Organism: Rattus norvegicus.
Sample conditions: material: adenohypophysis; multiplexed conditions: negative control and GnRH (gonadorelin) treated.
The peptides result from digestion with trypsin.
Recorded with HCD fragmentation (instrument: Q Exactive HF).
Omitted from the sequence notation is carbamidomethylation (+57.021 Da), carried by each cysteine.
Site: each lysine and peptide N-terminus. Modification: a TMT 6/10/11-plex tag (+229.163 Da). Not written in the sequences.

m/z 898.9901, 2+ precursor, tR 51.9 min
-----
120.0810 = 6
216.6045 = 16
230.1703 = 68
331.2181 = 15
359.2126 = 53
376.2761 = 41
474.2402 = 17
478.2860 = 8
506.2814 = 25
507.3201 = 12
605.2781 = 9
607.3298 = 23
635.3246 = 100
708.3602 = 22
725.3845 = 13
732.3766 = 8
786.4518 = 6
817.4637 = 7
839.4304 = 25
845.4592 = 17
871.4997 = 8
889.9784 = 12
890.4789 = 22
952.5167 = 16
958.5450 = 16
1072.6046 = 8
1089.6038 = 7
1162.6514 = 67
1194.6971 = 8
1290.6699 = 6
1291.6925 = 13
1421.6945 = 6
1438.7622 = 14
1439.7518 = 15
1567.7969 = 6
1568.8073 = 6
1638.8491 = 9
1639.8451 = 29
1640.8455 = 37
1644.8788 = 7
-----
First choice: EFEPLLNW(+31.99)MK (90%)
Chemical formula: C78[13C]8H131N15[15N]2O22S; Precursor mass error: +4.0 ppm; Explained intensity: 77%; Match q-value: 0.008; From protein: Endoplasmin (Hsp90b1, Q66HD0); Protein positions: 614-623; Taxon: Rattus norvegicus; Measured neutral mass: 1795.966 Da; Order not fixed by the main ion series: none
What each peak is: 120.08 [immonium F], 230.17 [intact tag], 331.22 [a1], 359.21 [b1], 376.28 [y1], 478.29 [a2], 506.28 [b2], 507.32 [y2], 607.33 [a3], 635.32 [b3], 708.36 [y3-NH3], 725.38 [y3], 732.38 [b4], 817.46 [a5], 839.43 [y4], 845.46 [b5], 889.98 [precursor-H2O²⁺], 890.48 [precursor-NH3²⁺], 952.52 [y5], 958.55 [b6], 1162.65 [y7], 1290.67 [b8], 1291.69 [y8], 1421.69 [b9], 1438.76 [y9]